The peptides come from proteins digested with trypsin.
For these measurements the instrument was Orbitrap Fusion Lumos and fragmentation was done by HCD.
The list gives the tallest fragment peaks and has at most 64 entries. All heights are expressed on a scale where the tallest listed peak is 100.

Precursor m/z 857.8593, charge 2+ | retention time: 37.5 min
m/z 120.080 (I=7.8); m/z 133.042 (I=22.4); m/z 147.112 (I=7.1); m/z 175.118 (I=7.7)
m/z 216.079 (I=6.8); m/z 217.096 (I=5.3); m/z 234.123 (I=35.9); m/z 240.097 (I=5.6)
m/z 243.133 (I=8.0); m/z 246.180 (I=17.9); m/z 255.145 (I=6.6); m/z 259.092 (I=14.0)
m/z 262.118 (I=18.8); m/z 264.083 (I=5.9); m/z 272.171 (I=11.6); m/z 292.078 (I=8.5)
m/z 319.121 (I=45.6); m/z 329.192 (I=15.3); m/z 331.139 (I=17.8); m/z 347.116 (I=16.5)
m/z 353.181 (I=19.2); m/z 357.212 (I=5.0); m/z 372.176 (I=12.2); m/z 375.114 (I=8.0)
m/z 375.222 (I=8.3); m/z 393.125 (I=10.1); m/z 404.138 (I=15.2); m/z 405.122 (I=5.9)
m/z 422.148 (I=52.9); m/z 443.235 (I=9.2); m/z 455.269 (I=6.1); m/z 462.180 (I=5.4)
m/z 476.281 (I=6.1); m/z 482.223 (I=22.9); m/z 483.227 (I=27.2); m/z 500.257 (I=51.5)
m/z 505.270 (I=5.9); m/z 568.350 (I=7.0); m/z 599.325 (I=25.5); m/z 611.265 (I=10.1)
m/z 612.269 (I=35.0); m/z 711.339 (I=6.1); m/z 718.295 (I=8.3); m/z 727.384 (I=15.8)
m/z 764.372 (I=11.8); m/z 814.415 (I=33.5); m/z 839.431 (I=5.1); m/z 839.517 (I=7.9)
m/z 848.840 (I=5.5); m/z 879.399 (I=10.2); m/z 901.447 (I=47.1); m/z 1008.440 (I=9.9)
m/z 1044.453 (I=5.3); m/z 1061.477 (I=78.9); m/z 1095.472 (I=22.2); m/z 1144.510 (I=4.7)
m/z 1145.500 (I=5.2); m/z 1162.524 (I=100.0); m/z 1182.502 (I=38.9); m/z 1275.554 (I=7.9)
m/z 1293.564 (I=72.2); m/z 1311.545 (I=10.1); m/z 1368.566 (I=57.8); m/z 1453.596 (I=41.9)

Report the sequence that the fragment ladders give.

The precursor at m/z 857.8593 with charge 2+ has a neutral mass of 1713.704 Da.

y ladder (C-terminus first), start = water + proton (19.018):
y1 175.118: +156.100 = R
y2 272.171: +97.053 = P
y3 329.192: +57.021 = G
y4 443.235: +114.043 = N
y5 500.257: +57.022 = G
y6 599.325: +99.068 = V
y7 727.384: +128.059 = Q
y8 814.415: +87.031 = S
y9 901.447: +87.032 = S
y10 1061.477: +160.030 = C(+57.02)
y11 1162.524: +101.047 = T
y12 1293.564: +131.040 = M
y13 1453.596: +160.032 = C(+57.02)
Final y -> MH+: 261.12 = a gap that fits F + N (order open)

b series | from N-terminus | start H+ (1.007):
b2 262.118: +261.111 = a gap that fits F + N (order open)
b3 422.148: +160.030 = C(+57.02)

So far the sequence reads {261.111}C[Carbamidomethyl]MTC[Carbamidomethyl]SSQVGNGPR, with masses in place of the unread parts.

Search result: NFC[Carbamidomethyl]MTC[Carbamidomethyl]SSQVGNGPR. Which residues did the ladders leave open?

NF weighs 261.111, for the gap of 261.111.
The peptide's calculated mass is 1713.702 Da.

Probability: 0.99
Labelled peaks: 120.08 is imm. F, 133.04 is imm. C(cam), 175.12 is y1, 234.12 is a2, 255.15 is y2-NH3, 262.12 is b2, 264.08 is int C[Carbamidomethyl]M-CO, 272.17 is y2, 292.08 is int C[Carbamidomethyl]M, 329.19 is y3, 375.11 is int C[Carbamidomethyl]MT-H2O, 393.13 is int C[Carbamidomethyl]MT, 404.14 is b3-H2O, 405.12 is b3-NH3, 422.15 is b3, 443.24 is y4, 483.23 is y5-NH3, 500.26 is y5, 599.33 is y6, 718.30 is y13-H2O²⁺, 727.38 is y7, 814.42 is y8, 901.45 is y9, 1044.45 is y10-NH3, 1061.48 is y10, 1144.51 is y11-H2O, 1145.50 is y11-NH3, 1162.52 is y11, 1275.55 is y12-H2O, 1293.56 is y12, 1453.60 is y13